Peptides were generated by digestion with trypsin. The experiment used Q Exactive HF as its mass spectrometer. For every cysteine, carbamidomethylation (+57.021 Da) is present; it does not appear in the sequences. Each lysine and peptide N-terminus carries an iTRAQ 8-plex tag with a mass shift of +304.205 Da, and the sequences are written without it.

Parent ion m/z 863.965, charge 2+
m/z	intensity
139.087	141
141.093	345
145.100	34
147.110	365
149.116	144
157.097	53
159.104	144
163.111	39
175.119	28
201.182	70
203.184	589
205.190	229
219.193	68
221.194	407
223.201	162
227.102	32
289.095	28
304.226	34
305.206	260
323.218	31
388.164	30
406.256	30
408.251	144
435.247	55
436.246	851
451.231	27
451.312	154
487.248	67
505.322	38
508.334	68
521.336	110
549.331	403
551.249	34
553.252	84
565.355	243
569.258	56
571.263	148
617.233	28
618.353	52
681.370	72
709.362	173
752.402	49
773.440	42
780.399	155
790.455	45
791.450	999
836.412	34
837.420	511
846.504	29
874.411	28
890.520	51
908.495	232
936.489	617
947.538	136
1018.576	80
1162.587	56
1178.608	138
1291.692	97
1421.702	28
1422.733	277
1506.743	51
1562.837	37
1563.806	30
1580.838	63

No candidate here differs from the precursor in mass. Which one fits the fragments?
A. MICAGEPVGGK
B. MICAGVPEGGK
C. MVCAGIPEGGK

Selected: B, MICAGVPEGGK.

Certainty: 90%
Peak labels: 157.097 -> int. GV; 227.102 -> int. PE; 289.095 -> int. CAG; 388.164 -> int. CAGV; 408.251 -> a1; 436.246 -> b1; 451.312 -> y1; 508.334 -> y2; 521.336 -> a2; 549.331 -> b2; 565.355 -> y3; 681.370 -> a3; 709.362 -> b3; 752.402 -> a4; 773.440 -> y5-H2O; 780.399 -> b4; 791.450 -> y5; 837.420 -> b5; 890.520 -> y6; 908.495 -> a6; 936.489 -> b6; 947.538 -> y7; 1018.576 -> y8; 1162.587 -> b8; 1178.608 -> y9; 1291.692 -> y10